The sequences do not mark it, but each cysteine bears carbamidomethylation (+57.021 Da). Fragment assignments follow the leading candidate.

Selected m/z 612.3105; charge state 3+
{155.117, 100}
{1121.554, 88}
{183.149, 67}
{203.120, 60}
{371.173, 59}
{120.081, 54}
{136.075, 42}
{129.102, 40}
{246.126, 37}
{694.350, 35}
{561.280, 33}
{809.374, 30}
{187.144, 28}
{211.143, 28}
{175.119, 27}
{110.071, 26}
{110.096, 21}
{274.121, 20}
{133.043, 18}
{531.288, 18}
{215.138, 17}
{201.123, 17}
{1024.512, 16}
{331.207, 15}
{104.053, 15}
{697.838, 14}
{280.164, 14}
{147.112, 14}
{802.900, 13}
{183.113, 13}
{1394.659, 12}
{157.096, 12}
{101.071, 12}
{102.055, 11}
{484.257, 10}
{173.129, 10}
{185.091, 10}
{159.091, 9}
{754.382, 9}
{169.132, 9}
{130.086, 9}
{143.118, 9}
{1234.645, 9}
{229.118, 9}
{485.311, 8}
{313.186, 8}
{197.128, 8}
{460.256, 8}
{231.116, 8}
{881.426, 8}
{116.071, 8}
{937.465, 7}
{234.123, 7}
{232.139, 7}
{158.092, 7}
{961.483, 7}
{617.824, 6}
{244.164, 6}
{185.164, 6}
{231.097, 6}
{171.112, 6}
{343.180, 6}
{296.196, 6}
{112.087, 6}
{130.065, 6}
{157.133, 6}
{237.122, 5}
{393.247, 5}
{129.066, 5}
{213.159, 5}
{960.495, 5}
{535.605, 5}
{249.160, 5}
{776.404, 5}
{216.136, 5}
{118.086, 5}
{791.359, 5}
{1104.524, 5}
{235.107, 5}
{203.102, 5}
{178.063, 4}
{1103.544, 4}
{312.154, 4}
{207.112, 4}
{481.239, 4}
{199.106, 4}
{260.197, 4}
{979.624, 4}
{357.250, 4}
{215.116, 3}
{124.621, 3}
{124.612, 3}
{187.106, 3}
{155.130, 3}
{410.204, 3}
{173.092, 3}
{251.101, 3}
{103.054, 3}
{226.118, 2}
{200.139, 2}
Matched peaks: y1 = 175.12, y2 = 232.14, y3 = 331.21, y4 = 460.26, y5 = 531.29, y6 = 694.35, y7 = 809.37, y8 = 937.47, y9 = 1024.51, y10 = 1121.55, y10^2 = 561.28, y11 = 1234.65, y11^2 = 617.82, y12 = 1394.66, y12^2 = 697.84, y13^2 = 754.38, y14^2 = 802.90, y14^3 = 535.61, b2 = 231.12, y1-17 = 158.09, y2-17 = 215.12, y7-18 = 791.36, y10-18 = 1103.54, y10-17 = 1104.52, a2 = 203.12, internal PSK = 313.19, internal PIC = 371.17, internal PICL = 484.26, imm(E) = 102.06, imm(M) = 104.05, imm(R-17) = 112.09, imm(C(cam)) = 133.04, imm(Y) = 136.08
Plausible peptides:
- VMPICLPSKDYAEVGR 0.99
Mods: only the fixed ones | Molecular formula: C80H131N21O24S2 | Calculated monoisotopic mass: 1833.9117 Da | Error: -1.1 ppm | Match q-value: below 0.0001 | Stretches of unproven order: V1-M2

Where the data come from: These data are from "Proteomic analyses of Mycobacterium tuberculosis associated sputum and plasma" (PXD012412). The study's record names Mycobacterium tuberculosis and Homo sapiens. Proteins digested by filter-aided sample preparation (FASP) with trypsin; shotgun LC-MS/MS on an Ultimate 3000 nano-LC coupled to a Q Exactive mass spectrometer, data-dependent acquisition. Sample conditions: extract: FASP tryptic digest. Proteins were cut into peptides with trypsin. Instrument: Q Exactive, HCD.